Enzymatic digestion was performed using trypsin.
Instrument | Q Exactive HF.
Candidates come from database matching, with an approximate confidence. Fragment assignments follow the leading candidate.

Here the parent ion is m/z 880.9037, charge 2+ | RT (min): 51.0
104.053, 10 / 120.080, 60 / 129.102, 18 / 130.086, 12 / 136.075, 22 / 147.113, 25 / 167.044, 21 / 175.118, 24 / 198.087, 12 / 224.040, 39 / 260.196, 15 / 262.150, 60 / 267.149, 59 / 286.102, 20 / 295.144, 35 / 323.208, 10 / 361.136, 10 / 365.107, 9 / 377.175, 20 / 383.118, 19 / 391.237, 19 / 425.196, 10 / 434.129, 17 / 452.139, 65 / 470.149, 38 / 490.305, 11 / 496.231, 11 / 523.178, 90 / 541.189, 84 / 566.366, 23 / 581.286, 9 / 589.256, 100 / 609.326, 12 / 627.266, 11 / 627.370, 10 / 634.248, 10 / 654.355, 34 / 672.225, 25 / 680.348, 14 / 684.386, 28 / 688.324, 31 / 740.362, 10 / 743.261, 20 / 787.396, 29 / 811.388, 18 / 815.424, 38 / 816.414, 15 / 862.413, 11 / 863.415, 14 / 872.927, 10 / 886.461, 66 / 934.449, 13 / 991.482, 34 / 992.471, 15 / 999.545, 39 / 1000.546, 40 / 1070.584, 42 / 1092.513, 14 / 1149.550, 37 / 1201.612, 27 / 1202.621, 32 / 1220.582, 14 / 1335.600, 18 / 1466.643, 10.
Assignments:
mz,ion
104.053,imm. M
120.080,imm. F
175.118,y1
262.150,y2
267.149,a2
295.144,b2
377.175,y3
589.256,y5
688.324,y6
787.396,y7
934.449,y8
991.482,y9
1092.513,y10
1149.550,y11
1220.582,y12
1335.600,y13
1466.643,y14
Shortlist: {"FFMDAGTGFVVPDDSR": "confident, 99%"}
PTMs: none
Chemical formula: C79H113N19O25S
Calculated monoisotopic mass: 1759.7876 Da
Mass error: +3.0 ppm
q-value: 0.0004
Residues the ladder does not order: P12-D13